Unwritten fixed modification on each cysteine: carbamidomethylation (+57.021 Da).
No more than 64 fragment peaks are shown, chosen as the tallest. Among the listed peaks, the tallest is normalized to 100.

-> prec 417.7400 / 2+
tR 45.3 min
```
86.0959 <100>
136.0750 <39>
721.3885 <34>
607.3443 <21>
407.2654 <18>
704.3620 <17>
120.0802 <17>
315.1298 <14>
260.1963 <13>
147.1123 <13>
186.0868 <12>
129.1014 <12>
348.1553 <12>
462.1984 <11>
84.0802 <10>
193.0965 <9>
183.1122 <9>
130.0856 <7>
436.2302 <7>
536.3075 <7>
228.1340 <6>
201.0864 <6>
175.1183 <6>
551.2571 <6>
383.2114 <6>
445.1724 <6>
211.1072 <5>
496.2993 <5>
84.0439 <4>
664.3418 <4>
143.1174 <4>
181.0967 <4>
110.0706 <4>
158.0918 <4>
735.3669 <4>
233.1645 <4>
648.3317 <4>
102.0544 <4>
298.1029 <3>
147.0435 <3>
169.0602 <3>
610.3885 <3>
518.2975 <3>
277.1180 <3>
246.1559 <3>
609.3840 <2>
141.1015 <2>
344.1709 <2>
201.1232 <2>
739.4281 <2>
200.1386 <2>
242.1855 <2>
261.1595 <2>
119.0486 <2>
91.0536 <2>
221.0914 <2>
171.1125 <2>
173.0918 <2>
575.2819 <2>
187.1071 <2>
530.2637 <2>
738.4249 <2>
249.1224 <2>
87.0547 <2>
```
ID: INAEFLK (0.99)
Mods: none
Molecular formula: C39H63N9O11
Calculated monoisotopic mass: 833.4647 Da
Mass error: +0.9 ppm
Matched intensity: 71%
Backbone bonds with an ion: 6 of 6
Protein match: SLH domain-containing protein (KIW84_022914, A0A9D4YFH8)
Position in protein: 419-425
Organism: Pisum sativum
Observed mass: 833.465 Da
Residues whose order the peaks leave open: none
Peak identities: 86.0959 is imm(L/I) | 721.3885 is y6 | 607.3443 is y5 | 407.2654 is y3 | 704.3620 is y6-NH3 | 120.0802 is imm(F) | 315.1298 is int. NAE | 260.1963 is y2 | 147.1123 is y1 | 186.0868 is int. NA | 129.1014 is y1-H2O | 348.1553 is int. AEF | 462.1984 is int. NAEF | 84.0802 is imm(K-NH3) | 130.0856 is y1-NH3 | 536.3075 is y4 | 228.1340 is b2 | 201.0864 is int. AE | 211.1072 is b2-NH3 | 84.0439 is imm(E-H2O) | 158.0918 is int. NA-CO | 233.1645 is int. FL-CO | 102.0544 is imm(E) | 518.2975 is y4-H2O | 277.1180 is int. EF | 200.1386 is a2 | 242.1855 is y2-H2O | 261.1595 is int. FL | 173.0918 is int. AE-CO | 575.2819 is b5 | 249.1224 is int. EF-CO | 87.0547 is imm(N)

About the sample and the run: Species of origin: Lathyrus oleraceus. Sample conditions: material: chloroplast membrane fraction; extract: sucrose gradient membrane fraction, in-gel tryptic digest. The protease here was trypsin. Instrument for these spectra: Orbitrap Eclipse.